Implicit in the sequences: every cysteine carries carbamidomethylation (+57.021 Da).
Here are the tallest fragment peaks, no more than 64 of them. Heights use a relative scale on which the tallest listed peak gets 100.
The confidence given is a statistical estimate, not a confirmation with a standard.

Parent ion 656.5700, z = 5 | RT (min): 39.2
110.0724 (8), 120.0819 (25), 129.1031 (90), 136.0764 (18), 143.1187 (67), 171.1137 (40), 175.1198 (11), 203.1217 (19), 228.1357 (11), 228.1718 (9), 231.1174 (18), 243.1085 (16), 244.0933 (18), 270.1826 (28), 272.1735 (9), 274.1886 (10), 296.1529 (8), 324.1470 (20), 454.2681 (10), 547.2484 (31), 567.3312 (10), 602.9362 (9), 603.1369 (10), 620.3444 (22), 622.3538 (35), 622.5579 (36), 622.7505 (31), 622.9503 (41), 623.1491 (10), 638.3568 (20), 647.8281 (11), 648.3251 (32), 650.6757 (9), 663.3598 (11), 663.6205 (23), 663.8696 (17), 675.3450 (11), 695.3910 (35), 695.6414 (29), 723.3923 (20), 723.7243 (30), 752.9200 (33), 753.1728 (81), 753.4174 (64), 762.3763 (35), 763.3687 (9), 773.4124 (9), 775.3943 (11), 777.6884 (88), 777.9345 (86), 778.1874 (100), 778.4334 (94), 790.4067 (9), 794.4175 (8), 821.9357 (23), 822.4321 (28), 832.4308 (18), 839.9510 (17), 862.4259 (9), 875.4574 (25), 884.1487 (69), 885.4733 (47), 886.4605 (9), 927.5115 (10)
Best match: GLVMVKPGSIKPHQKVEAQVYILSKEEGGR selected as M+1
Certainty: 0.85
Not ruled out: anything else, probability 0.15
Modified residues: none
Elemental formula: C146H245N41O42S
Theoretical neutral mass: 3276.8017 Da
Share of listed intensity explained: 23%
Backbone bonds with an ion: 9 of 29
Protein: Elongation factor Tu, mitochondrial (TUFM, P49411)
Residues: 340-369
Ions assigned: 175.1198 (y1), 547.2484 (y5), 675.3450 (y6), 762.3763 (y7), 875.4574 (y8), 723.3923 (y19+++), 884.1487 (y24+++), 171.1137 (b2), 270.1826 (b3), 143.1187 (a2), 244.0933 (int(EGG)), 110.0724 (Imm-H), 136.0764 (Imm-Y), 723.7243 (y19+++ isotope)

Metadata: Sampled organism(s): Homo sapiens. Protease used: trypsin. Fragmentation = HCD.